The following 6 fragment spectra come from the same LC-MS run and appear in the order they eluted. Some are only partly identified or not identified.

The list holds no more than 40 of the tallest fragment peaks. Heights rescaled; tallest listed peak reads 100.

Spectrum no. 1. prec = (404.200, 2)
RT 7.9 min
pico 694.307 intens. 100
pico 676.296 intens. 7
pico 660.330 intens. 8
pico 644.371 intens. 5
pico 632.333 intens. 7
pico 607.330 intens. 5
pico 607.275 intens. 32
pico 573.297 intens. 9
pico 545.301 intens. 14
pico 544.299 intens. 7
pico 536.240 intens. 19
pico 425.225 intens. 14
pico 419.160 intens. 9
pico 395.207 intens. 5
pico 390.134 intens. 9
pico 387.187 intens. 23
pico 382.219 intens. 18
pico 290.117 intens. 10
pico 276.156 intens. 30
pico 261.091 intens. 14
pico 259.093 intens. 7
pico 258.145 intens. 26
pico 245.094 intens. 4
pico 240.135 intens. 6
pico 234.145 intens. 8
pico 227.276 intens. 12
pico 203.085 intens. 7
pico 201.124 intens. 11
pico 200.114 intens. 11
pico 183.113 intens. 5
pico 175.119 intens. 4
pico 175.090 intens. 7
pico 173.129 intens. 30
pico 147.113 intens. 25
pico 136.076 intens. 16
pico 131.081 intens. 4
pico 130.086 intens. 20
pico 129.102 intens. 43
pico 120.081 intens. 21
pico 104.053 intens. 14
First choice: ISAMEEK, probability 99%
Modified residues: none; Calculated monoisotopic mass: 806.3844 Da
What each peak is:
pico 694.307 intens. 100 <y6>
pico 676.296 intens. 7 <y6-H2O>
pico 660.330 intens. 8 <unknown>
pico 644.371 intens. 5 <unknown>
pico 632.333 intens. 7 <unknown>
pico 607.330 intens. 5 <unknown>
pico 607.275 intens. 32 <y5>
pico 573.297 intens. 9 <unknown>
pico 545.301 intens. 14 <unknown>
pico 544.299 intens. 7 <unknown>
pico 536.240 intens. 19 <y4>
pico 425.225 intens. 14 <unknown>
pico 419.160 intens. 9 <internal SAME>
pico 395.207 intens. 5 <unknown>
pico 390.134 intens. 9 <internal MEE>
pico 387.187 intens. 23 <y3-H2O>
pico 382.219 intens. 18 <unknown>
pico 290.117 intens. 10 <internal SAM>
pico 276.156 intens. 30 <y2>
pico 261.091 intens. 14 <internal ME>
pico 259.093 intens. 7 <internal EE>
pico 258.145 intens. 26 <y2-H2O>
pico 245.094 intens. 4 <unknown>
pico 240.135 intens. 6 <unknown>
pico 234.145 intens. 8 <unknown>
pico 227.276 intens. 12 <unknown>
pico 203.085 intens. 7 <internal AM>
pico 201.124 intens. 11 <b2>
pico 200.114 intens. 11 <unknown>
pico 183.113 intens. 5 <b2-H2O>
pico 175.119 intens. 4 <unknown>
pico 175.090 intens. 7 <internal AM-CO>
pico 173.129 intens. 30 <a2>
pico 147.113 intens. 25 <y1>
pico 136.076 intens. 16 <unknown>
pico 131.081 intens. 4 <unknown>
pico 130.086 intens. 20 <y1-NH3>
pico 129.102 intens. 43 <y1-H2O>
pico 120.081 intens. 21 <unknown>
pico 104.053 intens. 14 <imm(M)>

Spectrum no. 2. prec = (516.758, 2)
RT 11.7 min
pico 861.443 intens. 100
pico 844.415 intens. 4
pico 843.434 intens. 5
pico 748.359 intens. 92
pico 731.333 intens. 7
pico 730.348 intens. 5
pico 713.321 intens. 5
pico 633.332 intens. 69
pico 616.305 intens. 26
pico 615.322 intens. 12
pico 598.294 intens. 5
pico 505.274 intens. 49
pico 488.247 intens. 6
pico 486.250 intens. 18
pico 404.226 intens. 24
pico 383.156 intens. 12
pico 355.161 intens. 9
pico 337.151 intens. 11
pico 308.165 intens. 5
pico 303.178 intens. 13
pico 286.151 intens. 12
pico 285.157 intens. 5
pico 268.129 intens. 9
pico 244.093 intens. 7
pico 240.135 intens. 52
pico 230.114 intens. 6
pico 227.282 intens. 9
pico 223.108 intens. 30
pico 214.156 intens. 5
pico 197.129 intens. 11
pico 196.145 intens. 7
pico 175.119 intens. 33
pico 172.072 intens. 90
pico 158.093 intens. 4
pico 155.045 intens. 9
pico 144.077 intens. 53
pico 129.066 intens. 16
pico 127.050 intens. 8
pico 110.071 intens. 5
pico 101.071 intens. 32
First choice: [+43.0058]-QLDQTTQR, probability 85%
Modified residues: carbamylation on the N-terminus; Calculated monoisotopic mass: 1031.4996 Da
What each peak is:
pico 861.443 intens. 100 <y7>
pico 844.415 intens. 4 <y7-NH3>
pico 843.434 intens. 5 <y7-H2O>
pico 748.359 intens. 92 <y6>
pico 731.333 intens. 7 <y6-NH3>
pico 730.348 intens. 5 <unknown>
pico 713.321 intens. 5 <unknown>
pico 633.332 intens. 69 <y5>
pico 616.305 intens. 26 <y5-NH3>
pico 615.322 intens. 12 <y5-H2O>
pico 598.294 intens. 5 <unknown>
pico 505.274 intens. 49 <y4>
pico 488.247 intens. 6 <y4-NH3>
pico 486.250 intens. 18 <unknown>
pico 404.226 intens. 24 <y3>
pico 383.156 intens. 12 <b3-NH3>
pico 355.161 intens. 9 <unknown>
pico 337.151 intens. 11 <unknown>
pico 308.165 intens. 5 <y5-H2O²⁺>
pico 303.178 intens. 13 <y2>
pico 286.151 intens. 12 <y2-NH3>
pico 285.157 intens. 5 <b2>
pico 268.129 intens. 9 <b2-NH3>
pico 244.093 intens. 7 <internal DQ>
pico 240.135 intens. 52 <unknown>
pico 230.114 intens. 6 <internal QT>
pico 227.282 intens. 9 <unknown>
pico 223.108 intens. 30 <unknown>
pico 214.156 intens. 5 <unknown>
pico 197.129 intens. 11 <unknown>
pico 196.145 intens. 7 <unknown>
pico 175.119 intens. 33 <y1>
pico 172.072 intens. 90 <b1>
pico 158.093 intens. 4 <y1-NH3>
pico 155.045 intens. 9 <unknown>
pico 144.077 intens. 53 <a1>
pico 129.066 intens. 16 <unknown>
pico 127.050 intens. 8 <unknown>
pico 110.071 intens. 5 <unknown>
pico 101.071 intens. 32 <imm(Q)>

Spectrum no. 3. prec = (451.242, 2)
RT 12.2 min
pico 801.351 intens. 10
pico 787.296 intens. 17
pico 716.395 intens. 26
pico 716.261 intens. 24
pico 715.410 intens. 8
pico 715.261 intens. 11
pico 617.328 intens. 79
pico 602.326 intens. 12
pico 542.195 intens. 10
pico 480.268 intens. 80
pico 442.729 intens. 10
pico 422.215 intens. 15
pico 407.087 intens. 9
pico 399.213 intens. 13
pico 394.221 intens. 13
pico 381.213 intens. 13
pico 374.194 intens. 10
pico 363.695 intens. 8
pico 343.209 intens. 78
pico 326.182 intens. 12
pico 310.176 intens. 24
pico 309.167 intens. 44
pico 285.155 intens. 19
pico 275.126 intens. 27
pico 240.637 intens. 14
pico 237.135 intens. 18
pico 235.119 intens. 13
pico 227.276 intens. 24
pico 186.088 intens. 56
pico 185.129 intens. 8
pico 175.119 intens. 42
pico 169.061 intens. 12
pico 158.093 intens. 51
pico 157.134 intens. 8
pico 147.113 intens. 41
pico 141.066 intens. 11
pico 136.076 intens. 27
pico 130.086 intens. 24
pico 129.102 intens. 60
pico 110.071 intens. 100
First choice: NAVHHPAR, probability 99%
Modified residues: none; Calculated monoisotopic mass: 900.4678 Da
What each peak is:
pico 801.351 intens. 10 <unknown>
pico 787.296 intens. 17 <unknown>
pico 716.395 intens. 26 <y6>
pico 716.261 intens. 24 <unknown>
pico 715.410 intens. 8 <unknown>
pico 715.261 intens. 11 <unknown>
pico 617.328 intens. 79 <y5>
pico 602.326 intens. 12 <unknown>
pico 542.195 intens. 10 <unknown>
pico 480.268 intens. 80 <y4>
pico 442.729 intens. 10 <precursor-NH3²⁺>
pico 422.215 intens. 15 <b4>
pico 407.087 intens. 9 <unknown>
pico 399.213 intens. 13 <unknown>
pico 394.221 intens. 13 <y7²⁺>
pico 381.213 intens. 13 <unknown>
pico 374.194 intens. 10 <internal VHH>
pico 363.695 intens. 8 <unknown>
pico 343.209 intens. 78 <y3>
pico 326.182 intens. 12 <y3-NH3>
pico 310.176 intens. 24 <unknown>
pico 309.167 intens. 44 <y5²⁺>
pico 285.155 intens. 19 <b3>
pico 275.126 intens. 27 <internal HH>
pico 240.637 intens. 14 <y4²⁺>
pico 237.135 intens. 18 <internal VH>
pico 235.119 intens. 13 <internal HP>
pico 227.276 intens. 24 <unknown>
pico 186.088 intens. 56 <b2>
pico 185.129 intens. 8 <unknown>
pico 175.119 intens. 42 <y1>
pico 169.061 intens. 12 <b2-NH3>
pico 158.093 intens. 51 <a2>
pico 157.134 intens. 8 <unknown>
pico 147.113 intens. 41 <unknown>
pico 141.066 intens. 11 <unknown>
pico 136.076 intens. 27 <unknown>
pico 130.086 intens. 24 <unknown>
pico 129.102 intens. 60 <unknown>
pico 110.071 intens. 100 <imm(H)>

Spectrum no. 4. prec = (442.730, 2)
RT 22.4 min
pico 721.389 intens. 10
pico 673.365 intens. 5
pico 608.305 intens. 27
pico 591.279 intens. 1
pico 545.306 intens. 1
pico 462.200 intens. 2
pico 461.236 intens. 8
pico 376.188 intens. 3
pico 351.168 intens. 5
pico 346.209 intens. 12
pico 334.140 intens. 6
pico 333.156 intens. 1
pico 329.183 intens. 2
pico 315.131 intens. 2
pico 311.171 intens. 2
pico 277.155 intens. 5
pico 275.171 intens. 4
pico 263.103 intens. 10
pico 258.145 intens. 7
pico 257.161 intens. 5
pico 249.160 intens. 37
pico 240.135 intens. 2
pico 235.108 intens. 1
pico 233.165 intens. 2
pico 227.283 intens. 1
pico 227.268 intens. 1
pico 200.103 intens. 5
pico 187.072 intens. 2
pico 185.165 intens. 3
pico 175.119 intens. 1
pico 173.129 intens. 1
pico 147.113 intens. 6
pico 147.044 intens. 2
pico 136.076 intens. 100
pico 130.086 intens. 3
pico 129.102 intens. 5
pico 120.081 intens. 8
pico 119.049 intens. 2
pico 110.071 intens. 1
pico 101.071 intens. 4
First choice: YLFDAQK, probability 99%
Modified residues: none; Calculated monoisotopic mass: 883.4440 Da
What each peak is:
pico 721.389 intens. 10 <y6>
pico 673.365 intens. 5 <unknown>
pico 608.305 intens. 27 <y5>
pico 591.279 intens. 1 <y5-NH3>
pico 545.306 intens. 1 <unknown>
pico 462.200 intens. 2 <internal FDAQ>
pico 461.236 intens. 8 <y4>
pico 376.188 intens. 3 <internal LFD>
pico 351.168 intens. 5 <unknown>
pico 346.209 intens. 12 <y3>
pico 334.140 intens. 6 <internal FDA>
pico 333.156 intens. 1 <unknown>
pico 329.183 intens. 2 <y3-NH3>
pico 315.131 intens. 2 <internal DAQ>
pico 311.171 intens. 2 <unknown>
pico 277.155 intens. 5 <b2>
pico 275.171 intens. 4 <y2>
pico 263.103 intens. 10 <internal FD>
pico 258.145 intens. 7 <y2-NH3>
pico 257.161 intens. 5 <y2-H2O>
pico 249.160 intens. 37 <a2>
pico 240.135 intens. 2 <unknown>
pico 235.108 intens. 1 <internal FD-CO>
pico 233.165 intens. 2 <unknown>
pico 227.283 intens. 1 <unknown>
pico 227.268 intens. 1 <unknown>
pico 200.103 intens. 5 <internal AQ>
pico 187.072 intens. 2 <internal DA>
pico 185.165 intens. 3 <unknown>
pico 175.119 intens. 1 <unknown>
pico 173.129 intens. 1 <unknown>
pico 147.113 intens. 6 <y1>
pico 147.044 intens. 2 <unknown>
pico 136.076 intens. 100 <imm(Y)>
pico 130.086 intens. 3 <y1-NH3>
pico 129.102 intens. 5 <y1-H2O>
pico 120.081 intens. 8 <imm(F)>
pico 119.049 intens. 2 <unknown>
pico 110.071 intens. 1 <unknown>
pico 101.071 intens. 4 <imm(Q)>

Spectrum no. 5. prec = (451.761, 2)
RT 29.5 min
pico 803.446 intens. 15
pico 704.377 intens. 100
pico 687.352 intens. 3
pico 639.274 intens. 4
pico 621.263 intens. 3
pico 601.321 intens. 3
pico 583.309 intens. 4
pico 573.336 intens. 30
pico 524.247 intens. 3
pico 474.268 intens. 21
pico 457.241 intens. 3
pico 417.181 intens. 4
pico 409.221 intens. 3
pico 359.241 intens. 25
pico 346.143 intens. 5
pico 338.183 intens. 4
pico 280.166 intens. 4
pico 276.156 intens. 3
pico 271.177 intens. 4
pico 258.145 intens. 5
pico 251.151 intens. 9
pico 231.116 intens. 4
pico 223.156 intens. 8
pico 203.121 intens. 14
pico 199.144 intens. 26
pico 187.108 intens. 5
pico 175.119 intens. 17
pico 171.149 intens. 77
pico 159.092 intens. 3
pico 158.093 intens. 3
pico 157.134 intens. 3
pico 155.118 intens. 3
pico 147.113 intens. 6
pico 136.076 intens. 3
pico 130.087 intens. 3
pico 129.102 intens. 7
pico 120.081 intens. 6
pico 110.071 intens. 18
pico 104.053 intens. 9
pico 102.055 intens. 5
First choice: VVMVDALR, probability 99%
Modified residues: none; Calculated monoisotopic mass: 901.5055 Da
What each peak is:
pico 803.446 intens. 15 <y7>
pico 704.377 intens. 100 <y6>
pico 687.352 intens. 3 <y6-NH3>
pico 639.274 intens. 4 <unknown>
pico 621.263 intens. 3 <unknown>
pico 601.321 intens. 3 <unknown>
pico 583.309 intens. 4 <unknown>
pico 573.336 intens. 30 <y5>
pico 524.247 intens. 3 <unknown>
pico 474.268 intens. 21 <y4>
pico 457.241 intens. 3 <y4-NH3>
pico 417.181 intens. 4 <internal MVDA>
pico 409.221 intens. 3 <unknown>
pico 359.241 intens. 25 <y3>
pico 346.143 intens. 5 <internal MVD>
pico 338.183 intens. 4 <unknown>
pico 280.166 intens. 4 <unknown>
pico 276.156 intens. 3 <unknown>
pico 271.177 intens. 4 <y2-NH3>
pico 258.145 intens. 5 <unknown>
pico 251.151 intens. 9 <unknown>
pico 231.116 intens. 4 <internal VM>
pico 223.156 intens. 8 <unknown>
pico 203.121 intens. 14 <internal VM-CO>
pico 199.144 intens. 26 <b2>
pico 187.108 intens. 5 <unknown>
pico 175.119 intens. 17 <y1>
pico 171.149 intens. 77 <a2>
pico 159.092 intens. 3 <unknown>
pico 158.093 intens. 3 <y1-NH3>
pico 157.134 intens. 3 <unknown>
pico 155.118 intens. 3 <unknown>
pico 147.113 intens. 6 <unknown>
pico 136.076 intens. 3 <unknown>
pico 130.087 intens. 3 <unknown>
pico 129.102 intens. 7 <unknown>
pico 120.081 intens. 6 <unknown>
pico 110.071 intens. 18 <unknown>
pico 104.053 intens. 9 <imm(M)>
pico 102.055 intens. 5 <unknown>

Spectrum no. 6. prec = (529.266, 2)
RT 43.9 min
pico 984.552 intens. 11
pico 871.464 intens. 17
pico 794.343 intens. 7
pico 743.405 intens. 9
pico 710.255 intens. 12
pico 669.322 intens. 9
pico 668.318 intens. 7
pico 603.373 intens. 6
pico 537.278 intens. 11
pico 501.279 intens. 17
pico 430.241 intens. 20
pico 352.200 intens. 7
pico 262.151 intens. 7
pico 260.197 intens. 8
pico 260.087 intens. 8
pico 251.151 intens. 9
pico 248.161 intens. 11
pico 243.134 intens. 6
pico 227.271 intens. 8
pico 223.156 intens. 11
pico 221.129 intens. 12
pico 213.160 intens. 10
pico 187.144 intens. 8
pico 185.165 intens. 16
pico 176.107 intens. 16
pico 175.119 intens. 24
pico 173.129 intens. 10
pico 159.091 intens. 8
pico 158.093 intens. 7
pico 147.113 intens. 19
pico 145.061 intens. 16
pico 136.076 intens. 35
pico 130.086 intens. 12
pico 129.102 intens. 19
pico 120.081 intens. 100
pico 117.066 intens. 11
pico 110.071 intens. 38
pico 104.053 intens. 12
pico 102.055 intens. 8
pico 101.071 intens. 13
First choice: SGDFDYLLK, probability 65%
What each peak is:
pico 984.552 intens. 11 <unknown>
pico 871.464 intens. 17 <unknown>
pico 794.343 intens. 7 <unknown>
pico 743.405 intens. 9 <unknown>
pico 710.255 intens. 12 <unknown>
pico 669.322 intens. 9 <unknown>
pico 668.318 intens. 7 <unknown>
pico 603.373 intens. 6 <unknown>
pico 537.278 intens. 11 <unknown>
pico 501.279 intens. 17 <unknown>
pico 430.241 intens. 20 <unknown>
pico 352.200 intens. 7 <unknown>
pico 262.151 intens. 7 <unknown>
pico 260.197 intens. 8 <y2>
pico 260.087 intens. 8 <b3>
pico 251.151 intens. 9 <unknown>
pico 248.161 intens. 11 <unknown>
pico 243.134 intens. 6 <unknown>
pico 227.271 intens. 8 <unknown>
pico 223.156 intens. 11 <unknown>
pico 221.129 intens. 12 <unknown>
pico 213.160 intens. 10 <unknown>
pico 187.144 intens. 8 <unknown>
pico 185.165 intens. 16 <unknown>
pico 176.107 intens. 16 <unknown>
pico 175.119 intens. 24 <unknown>
pico 173.129 intens. 10 <unknown>
pico 159.091 intens. 8 <unknown>
pico 158.093 intens. 7 <unknown>
pico 147.113 intens. 19 <y1>
pico 145.061 intens. 16 <b2>
pico 136.076 intens. 35 <imm(Y)>
pico 130.086 intens. 12 <y1-NH3>
pico 129.102 intens. 19 <y1-H2O>
pico 120.081 intens. 100 <imm(F)>
pico 117.066 intens. 11 <a2>
pico 110.071 intens. 38 <unknown>
pico 104.053 intens. 12 <unknown>
pico 102.055 intens. 8 <unknown>
pico 101.071 intens. 13 <unknown>

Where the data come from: Proteins were proteolysed with trypsin. How were the ions fragmented? By HCD.